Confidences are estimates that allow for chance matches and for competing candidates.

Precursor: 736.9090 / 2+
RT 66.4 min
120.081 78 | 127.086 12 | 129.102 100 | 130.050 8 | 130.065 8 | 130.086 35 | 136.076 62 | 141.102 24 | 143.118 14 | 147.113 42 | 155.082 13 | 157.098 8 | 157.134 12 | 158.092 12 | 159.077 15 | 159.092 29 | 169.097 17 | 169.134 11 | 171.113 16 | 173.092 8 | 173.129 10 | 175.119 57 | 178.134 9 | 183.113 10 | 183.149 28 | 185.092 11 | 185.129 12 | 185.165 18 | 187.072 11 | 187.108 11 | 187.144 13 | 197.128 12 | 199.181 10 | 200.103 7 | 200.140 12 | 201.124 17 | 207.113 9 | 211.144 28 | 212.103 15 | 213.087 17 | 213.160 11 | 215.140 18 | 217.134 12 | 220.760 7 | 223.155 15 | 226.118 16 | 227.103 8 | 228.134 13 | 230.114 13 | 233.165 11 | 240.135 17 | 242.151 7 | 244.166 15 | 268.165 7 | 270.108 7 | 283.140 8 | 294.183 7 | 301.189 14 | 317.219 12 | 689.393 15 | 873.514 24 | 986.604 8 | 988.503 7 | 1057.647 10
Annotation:
y1 +R: 175.119
y7: 689.393
y9 +AI: 873.514
y10 +L: 986.604
y11 +A: 1057.647
b2 +GE: 187.072
y1-NH3: 158.092
b3-H2O: 270.108
a2: 159.077
Candidates, best first:
- GETQALAIATLGTAR - 90%
Mods: none | Mass error: +2.7 ppm | Share of listed intensity explained: 14% | Cleavages seen: 6 of 14 | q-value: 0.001 | Protein match: Polyribonucleotide nucleotidyltransferase (pnp, A0A285BUU9) | Residues: 346-360

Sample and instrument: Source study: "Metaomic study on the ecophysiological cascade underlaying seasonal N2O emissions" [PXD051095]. Conditions of this sample: organism: wastewater treatment plant microbial community; extract: total protein, tryptic peptides. Proteolytic enzyme: trypsin. Acquired on Q Exactive Plus with HCD.